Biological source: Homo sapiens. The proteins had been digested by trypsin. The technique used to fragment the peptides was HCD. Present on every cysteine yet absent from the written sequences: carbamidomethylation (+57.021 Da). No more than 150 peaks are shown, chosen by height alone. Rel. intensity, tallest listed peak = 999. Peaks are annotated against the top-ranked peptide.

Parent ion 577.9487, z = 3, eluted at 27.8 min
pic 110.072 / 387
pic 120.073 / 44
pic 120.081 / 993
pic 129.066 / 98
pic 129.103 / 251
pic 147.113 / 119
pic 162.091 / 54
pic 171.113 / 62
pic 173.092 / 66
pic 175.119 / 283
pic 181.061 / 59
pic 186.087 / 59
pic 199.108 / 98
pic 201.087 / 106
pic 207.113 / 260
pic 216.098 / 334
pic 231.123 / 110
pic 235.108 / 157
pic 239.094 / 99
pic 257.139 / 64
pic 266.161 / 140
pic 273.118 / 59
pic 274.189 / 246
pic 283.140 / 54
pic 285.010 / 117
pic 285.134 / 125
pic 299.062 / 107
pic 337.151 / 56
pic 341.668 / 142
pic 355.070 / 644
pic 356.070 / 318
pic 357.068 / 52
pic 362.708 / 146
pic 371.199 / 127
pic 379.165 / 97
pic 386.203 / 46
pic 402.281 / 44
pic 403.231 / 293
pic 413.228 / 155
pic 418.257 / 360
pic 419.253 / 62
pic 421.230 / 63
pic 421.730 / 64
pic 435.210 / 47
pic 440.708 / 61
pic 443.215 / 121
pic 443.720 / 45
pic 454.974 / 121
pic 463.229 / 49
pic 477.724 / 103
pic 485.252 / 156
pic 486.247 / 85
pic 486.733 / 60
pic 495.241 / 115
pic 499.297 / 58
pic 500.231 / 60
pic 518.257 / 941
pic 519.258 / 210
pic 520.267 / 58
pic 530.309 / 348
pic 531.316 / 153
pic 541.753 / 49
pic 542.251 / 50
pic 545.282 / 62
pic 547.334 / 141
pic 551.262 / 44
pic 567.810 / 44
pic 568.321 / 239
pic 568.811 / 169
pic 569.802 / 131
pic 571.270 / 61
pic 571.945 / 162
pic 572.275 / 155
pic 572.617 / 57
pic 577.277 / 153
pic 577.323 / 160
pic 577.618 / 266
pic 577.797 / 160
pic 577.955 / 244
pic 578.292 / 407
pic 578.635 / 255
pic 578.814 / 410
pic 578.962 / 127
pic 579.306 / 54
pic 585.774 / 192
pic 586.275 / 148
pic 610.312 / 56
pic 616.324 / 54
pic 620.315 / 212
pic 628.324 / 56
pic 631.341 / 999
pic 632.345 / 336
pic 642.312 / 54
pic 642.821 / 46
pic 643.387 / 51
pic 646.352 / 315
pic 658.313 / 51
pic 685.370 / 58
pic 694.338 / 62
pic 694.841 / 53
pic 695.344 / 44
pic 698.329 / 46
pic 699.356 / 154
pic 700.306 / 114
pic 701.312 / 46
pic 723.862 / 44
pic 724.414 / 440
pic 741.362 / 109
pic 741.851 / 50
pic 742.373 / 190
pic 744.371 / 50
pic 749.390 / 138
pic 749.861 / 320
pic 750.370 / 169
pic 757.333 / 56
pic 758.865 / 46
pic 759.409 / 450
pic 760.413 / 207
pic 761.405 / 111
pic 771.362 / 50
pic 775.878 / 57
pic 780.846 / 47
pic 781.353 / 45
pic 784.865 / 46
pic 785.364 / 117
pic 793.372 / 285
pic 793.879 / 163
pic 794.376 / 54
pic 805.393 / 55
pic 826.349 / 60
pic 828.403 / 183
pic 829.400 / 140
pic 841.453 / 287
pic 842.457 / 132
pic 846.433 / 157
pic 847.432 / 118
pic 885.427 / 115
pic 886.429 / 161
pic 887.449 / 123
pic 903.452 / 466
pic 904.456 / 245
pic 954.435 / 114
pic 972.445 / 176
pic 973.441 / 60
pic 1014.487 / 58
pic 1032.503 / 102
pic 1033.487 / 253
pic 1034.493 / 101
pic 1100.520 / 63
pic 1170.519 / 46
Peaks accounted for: y1 = 175.12 | y2 = 274.19 | y3 = 403.23 | y4 = 518.26 | y5 = 631.34 | y6 = 759.41 | y7 = 846.43 | y8 = 903.45 | y9 = 1032.50 | b2 = 266.16 | b3 = 413.23 | b5 = 628.32 | b6 = 699.36 | b7 = 828.40 | b8 = 885.43 | b8^2+ = 443.22 | b9 = 972.45 | b9^2+ = 486.73 | b10 = 1100.52 | y3-NH3 = 386.20 | y6-NH3 = 742.37 | y6-H2O^2+ = 371.20 | y8-NH3 = 886.43 | y9-H2O = 1014.49 | y14-NH3^2+ = 793.37 | b5-H2O = 610.31 | b6-NH3^2+ = 341.67 | b9-H2O = 954.44 | b9-H2O^2+ = 477.72 | b10-H2O^2+ = 541.75 | b10-NH3^2+ = 542.25 | p-NH3^3+ = 571.95 | p^3+ = 577.62 | int. AE-CO = 173.09 | int. AE = 201.09 | int. FS-CO = 207.11 | int. SQ = 216.10 | int. FS = 235.11 | int. HF-CO = 257.14 | int. GSQ = 273.12 | int. HF = 285.13 | immonium H = 110.07 | immonium F = 120.08 | b8^2+ isotope = 443.72 | y4 isotope = 519.26 | y4 2nd isotope = 520.27 | p-NH3^3+ isotope = 572.28 | p^3+ isotope = 577.96 | p^3+ 2nd isotope = 578.29 | y5 isotope = 632.35 | y6 isotope = 760.41 | y14-NH3^2+ isotope = 793.88 | y14-NH3^2+ 2nd isotope = 794.38 | b7 isotope = 829.40 | y7 isotope = 847.43 | y8 isotope = 904.46 | b9 isotope = 973.44
Best match: KHFSQAEGSQLDEVR picked at isotope +1, 90%
Formula: C73H115N23O26 | Explained intensity: 52% | Protein match: E3 ubiquitin-protein transferase MAEA (MAEA, Q7L5Y9) | Residues: 223-237 | Organism: Homo sapiens | Residues the ladder does not order: K1-H2, S4-Q5